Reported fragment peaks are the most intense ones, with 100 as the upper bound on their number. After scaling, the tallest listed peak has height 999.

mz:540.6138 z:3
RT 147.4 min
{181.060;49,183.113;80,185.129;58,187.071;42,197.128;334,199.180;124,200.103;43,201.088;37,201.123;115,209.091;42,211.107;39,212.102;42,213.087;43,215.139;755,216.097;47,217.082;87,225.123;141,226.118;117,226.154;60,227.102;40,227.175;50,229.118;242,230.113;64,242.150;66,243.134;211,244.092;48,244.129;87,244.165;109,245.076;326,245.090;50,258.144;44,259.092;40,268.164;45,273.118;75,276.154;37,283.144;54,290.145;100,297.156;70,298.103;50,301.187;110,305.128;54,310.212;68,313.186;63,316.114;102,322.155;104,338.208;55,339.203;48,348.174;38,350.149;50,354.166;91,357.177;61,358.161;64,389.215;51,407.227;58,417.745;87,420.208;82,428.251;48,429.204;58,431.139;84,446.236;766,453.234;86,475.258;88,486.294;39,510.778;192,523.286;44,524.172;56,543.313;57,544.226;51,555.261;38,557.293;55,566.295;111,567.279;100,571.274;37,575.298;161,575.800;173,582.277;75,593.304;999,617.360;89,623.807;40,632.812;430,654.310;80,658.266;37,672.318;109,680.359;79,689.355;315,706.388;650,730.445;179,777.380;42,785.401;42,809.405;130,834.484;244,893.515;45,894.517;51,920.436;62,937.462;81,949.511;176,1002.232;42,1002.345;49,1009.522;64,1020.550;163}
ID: ELLDEADKLFGVDR (99%)
Molecular formula: C71H114N18O25 | Calculated monoisotopic mass: 1618.8203 Da | Mass error: -0.4 ppm | Backbone bonds with an ion: 11 of 13 | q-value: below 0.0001 | Protein match: DUF2721 domain-containing protein (CT0599, Q8KET3) | Measured neutral mass: 1618.820 Da | Stretches of unproven order: E1-L2, D13-R14
Annotation: {"187.071": "internal AD", "199.180": "internal LL-CO", "201.088": "internal EA", "201.123": "internal LD-CO", "215.139": "a2", "217.082": "internal DE-CO", "225.123": "b2-H2O", "227.175": "internal LL", "229.118": "internal LD", "243.134": "b2", "244.129": "internal DK", "245.076": "internal DE", "273.118": "y2-NH3", "290.145": "y2", "297.156": "y5^2", "298.103": "internal DEA-H2O", "316.114": "internal DEA", "338.208": "b3-H2O", "358.161": "internal LDE", "389.215": "y3", "417.745": "y7^2", "428.251": "internal ADKL", "429.204": "y4-NH3", "431.139": "internal DEAD", "446.236": "y4", "453.234": "b4-H2O", "475.258": "y8^2", "510.778": "y9^2", "566.295": "y10-H2O^2", "575.298": "y10^2", "575.800": "y10^2 isotope", "582.277": "b5-H2O", "593.304": "y5", "623.807": "y11-H2O^2", "632.812": "y11^2", "689.355": "y12^2", "706.388": "y6", "834.484": "y7", "949.511": "y8", "1009.522": "b9-H2O", "1020.550": "y9"}

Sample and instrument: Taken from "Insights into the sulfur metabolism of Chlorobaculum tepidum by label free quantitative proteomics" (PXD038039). The sample originates from Chlorobaculum tepidum TLS. Conditions of this sample: material: whole cell lysate; time: 20 hours post incubation. The peptides come from proteins digested with trypsin. Fragmentation = HCD.